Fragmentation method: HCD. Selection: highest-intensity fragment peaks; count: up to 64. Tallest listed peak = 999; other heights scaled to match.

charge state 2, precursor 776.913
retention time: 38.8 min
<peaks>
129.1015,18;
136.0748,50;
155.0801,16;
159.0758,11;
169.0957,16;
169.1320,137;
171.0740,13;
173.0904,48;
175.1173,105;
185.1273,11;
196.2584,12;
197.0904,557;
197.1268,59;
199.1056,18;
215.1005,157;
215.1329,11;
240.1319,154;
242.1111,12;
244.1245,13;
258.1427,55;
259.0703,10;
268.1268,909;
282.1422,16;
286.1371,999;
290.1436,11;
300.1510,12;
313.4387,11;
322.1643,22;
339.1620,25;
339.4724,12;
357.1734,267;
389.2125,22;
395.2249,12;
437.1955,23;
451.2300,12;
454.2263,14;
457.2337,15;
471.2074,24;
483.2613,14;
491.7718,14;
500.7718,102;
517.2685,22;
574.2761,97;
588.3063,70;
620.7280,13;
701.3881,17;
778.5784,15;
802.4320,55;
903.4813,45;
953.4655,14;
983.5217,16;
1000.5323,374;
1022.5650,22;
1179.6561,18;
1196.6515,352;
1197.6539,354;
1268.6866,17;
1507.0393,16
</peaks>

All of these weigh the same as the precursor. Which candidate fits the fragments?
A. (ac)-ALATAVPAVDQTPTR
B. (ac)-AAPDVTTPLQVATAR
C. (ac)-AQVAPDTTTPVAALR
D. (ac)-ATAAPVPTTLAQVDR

Option: D; peptide: (ac)-ATAAPVPTTLAQVDR. Number of matched b and y ions: 1 for A, 2 for B, 2 for C and 15 for D.

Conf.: 0.99
Interpreted peaks: 175.1173 -> y1 | 290.1436 -> y2 | 389.2125 -> y3 | 517.2685 -> y4 | 588.3063 -> y5 | 701.3881 -> y6 | 802.4320 -> y7 | 903.4813 -> y8 | 1000.5323 -> y9 | 500.7718 -> y9²⁺ | 1196.6515 -> y11 | 215.1005 -> b2 | 286.1371 -> b3 | 357.1734 -> b4 | 454.2263 -> b5 | 197.0904 -> b2-H2O | 268.1268 -> b3-H2O | 339.1620 -> b4-H2O | 258.1427 -> a3 | 155.0801 -> int TA-H2O | 169.0957 -> int AP | 169.1320 -> int PV-CO | 173.0904 -> int TA | 185.1273 -> int LA | 197.1268 -> int PV | 199.1056 -> int PT | 240.1319 -> int AAP | 282.1422 -> int PTT-H2O | 300.1510 -> int PTT | 395.2249 -> int PVPT | 1197.6539 -> y11 13C